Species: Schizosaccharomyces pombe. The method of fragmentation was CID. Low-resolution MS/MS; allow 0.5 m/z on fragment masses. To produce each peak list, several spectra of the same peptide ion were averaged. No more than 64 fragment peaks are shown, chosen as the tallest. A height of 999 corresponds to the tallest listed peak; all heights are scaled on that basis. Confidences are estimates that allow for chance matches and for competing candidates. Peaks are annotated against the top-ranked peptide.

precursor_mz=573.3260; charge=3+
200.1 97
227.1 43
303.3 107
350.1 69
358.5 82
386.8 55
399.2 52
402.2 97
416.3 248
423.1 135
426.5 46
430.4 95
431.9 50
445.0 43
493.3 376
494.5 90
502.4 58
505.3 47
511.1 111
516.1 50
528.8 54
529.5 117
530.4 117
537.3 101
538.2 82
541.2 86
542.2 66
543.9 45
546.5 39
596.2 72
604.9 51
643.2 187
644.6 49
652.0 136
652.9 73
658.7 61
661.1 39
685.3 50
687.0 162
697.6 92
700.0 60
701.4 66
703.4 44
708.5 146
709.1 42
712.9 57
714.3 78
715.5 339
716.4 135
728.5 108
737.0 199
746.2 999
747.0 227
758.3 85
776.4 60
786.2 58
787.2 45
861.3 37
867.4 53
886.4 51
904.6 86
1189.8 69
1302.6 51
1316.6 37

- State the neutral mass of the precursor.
  1716.956 Da, i.e. (m/z − 1.00728) × 3.

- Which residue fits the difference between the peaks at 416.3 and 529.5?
  Between the peaks lies a gap of 113.2, matching leucine or isoleucine (L/I), for which the residue mass is 113.1.

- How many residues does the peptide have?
  14 amino acid residues.

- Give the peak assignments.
  - 303.3: y2
- 416.3: y3
- 529.5: y4
- 715.5: y5
- 358.5: y5^2
- 697.6: y11^2
- 746.2: y12^2
- 402.2: b7^2
- 904.6: b8
- 502.4: b9^2
- 1189.8: b10
- 652.0: b11^2
- 708.5: b12^2
- 737.0: y12-H2O^2
- 493.3: b9-H2O^2
- 643.2: b11-H2O^2
- 716.4: y5 M+1

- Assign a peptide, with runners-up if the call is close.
  NLPTIYTTVWLLQR
Match confidence: very high, 99%

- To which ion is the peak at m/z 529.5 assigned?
  For m/z 529.5, the assignment is y4: the last 4 residues (LLQR), charge 1+.

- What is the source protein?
  Pentatricopeptide repeat-containing protein 8, mitochondrial (ppr8, O94615), residues 282 to 295.

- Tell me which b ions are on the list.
  b7, b8, b9, b10, b11 and b12.

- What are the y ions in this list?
  y2, y3, y4, y5, y11 and y12.